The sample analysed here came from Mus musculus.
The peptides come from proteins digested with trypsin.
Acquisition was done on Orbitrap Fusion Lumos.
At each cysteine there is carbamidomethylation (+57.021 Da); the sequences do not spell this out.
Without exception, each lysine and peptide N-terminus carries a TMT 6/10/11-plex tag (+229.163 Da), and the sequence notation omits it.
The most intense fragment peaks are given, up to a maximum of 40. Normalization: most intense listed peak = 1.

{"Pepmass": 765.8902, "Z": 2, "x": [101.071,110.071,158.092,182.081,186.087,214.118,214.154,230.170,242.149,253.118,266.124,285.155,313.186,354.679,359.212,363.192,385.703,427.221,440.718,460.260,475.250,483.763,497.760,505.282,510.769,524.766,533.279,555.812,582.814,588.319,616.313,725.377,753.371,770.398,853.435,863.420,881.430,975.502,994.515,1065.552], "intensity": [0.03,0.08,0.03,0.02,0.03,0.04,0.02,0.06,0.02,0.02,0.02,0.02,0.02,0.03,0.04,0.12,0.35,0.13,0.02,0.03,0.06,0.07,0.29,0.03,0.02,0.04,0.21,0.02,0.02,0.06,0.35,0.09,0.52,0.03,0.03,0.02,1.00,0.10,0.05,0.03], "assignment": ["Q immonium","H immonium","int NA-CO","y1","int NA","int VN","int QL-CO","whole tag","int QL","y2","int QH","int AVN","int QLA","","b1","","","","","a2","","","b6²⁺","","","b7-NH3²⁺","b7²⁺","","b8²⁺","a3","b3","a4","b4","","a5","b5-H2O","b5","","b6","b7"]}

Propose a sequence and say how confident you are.
EEQHQLAVNAY
Estimated probability: 0.99